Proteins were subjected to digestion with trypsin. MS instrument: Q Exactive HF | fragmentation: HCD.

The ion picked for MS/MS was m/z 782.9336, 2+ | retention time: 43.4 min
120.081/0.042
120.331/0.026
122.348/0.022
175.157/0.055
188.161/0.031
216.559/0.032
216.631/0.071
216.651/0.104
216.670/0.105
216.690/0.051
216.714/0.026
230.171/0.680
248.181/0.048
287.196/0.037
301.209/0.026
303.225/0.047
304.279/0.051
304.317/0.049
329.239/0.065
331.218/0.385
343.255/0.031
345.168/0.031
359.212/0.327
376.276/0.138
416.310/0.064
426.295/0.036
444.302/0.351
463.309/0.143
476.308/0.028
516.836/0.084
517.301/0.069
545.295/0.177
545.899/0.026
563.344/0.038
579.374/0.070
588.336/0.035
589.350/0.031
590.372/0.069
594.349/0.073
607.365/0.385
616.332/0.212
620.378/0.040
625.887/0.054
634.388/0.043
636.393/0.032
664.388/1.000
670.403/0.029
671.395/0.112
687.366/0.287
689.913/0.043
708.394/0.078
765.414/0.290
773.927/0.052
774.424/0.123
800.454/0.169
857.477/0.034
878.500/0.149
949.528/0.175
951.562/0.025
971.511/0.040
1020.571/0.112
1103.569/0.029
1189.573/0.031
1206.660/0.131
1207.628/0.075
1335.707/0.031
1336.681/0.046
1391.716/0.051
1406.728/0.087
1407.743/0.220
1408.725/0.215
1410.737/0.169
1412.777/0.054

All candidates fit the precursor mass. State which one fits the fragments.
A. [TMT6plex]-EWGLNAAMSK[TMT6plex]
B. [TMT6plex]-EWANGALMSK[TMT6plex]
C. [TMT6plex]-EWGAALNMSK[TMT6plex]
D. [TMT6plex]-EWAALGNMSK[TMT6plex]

Best fit: D
The counts of b and y ions that match are 9 for A, 11 for B, 11 for C and 16 for D.

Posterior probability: 99%
Matched peaks:
y1 376.28
y2 463.31
y3 594.35
y4 708.39
y5 765.41
y6 878.50
y7 949.53
y8 1020.57
y9 1206.66
b1 359.21
b2 545.30
b3 616.33
b4 687.37
b5 800.45
b6 857.48
b7 971.51
a1 331.22
a2 517.30
a3 588.34
precursor-H2O^2+ 773.93
precursor-NH3^2+ 774.42
whole tag 230.17